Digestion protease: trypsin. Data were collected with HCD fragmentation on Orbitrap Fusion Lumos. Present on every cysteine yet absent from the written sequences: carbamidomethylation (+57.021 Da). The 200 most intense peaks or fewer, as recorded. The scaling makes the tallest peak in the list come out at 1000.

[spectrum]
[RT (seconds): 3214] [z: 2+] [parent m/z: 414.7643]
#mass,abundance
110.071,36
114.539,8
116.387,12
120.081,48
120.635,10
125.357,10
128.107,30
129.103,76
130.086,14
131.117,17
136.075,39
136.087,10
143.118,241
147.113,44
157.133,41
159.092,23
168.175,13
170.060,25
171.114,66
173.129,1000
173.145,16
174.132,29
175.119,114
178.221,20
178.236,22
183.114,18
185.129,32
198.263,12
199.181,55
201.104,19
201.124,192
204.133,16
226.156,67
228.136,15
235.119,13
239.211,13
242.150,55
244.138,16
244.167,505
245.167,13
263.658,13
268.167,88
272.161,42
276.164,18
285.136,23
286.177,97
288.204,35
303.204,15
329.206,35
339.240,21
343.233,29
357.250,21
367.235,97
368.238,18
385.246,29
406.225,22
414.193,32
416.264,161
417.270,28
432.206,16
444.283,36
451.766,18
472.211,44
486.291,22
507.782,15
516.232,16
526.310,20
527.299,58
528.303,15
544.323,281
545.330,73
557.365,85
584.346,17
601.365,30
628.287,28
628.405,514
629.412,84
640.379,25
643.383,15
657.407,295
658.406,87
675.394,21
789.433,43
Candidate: SIALTVPK
Reliability: 99%
Modifications: none
Molecular formula: C38H69N9O11
Theoretical neutral mass: 827.5117 Da
Error: +2.9 ppm
Intensity explained: 56%
Backbone bonds with an ion: 6 of 7
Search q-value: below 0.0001
Fragment annotation:
  129.103 y1-H2O
  130.086 y1-NH3
  147.113 y1
  157.133 int. IA-CO
  173.129 a2
  174.132 a2 isotope
  183.114 b2-H2O
  185.129 int. IA
  201.124 b2
  226.156 y2-H2O
  244.167 y2
  268.167 int. ALT-H2O
  272.161 b3
  286.177 int. ALT
  343.233 y3
  357.250 a4
  367.235 b4-H2O
  368.238 b4-H2O isotope
  385.246 b4
  444.283 y4
  486.291 b5
  557.365 y5
  628.405 y6
  629.412 y6 isotope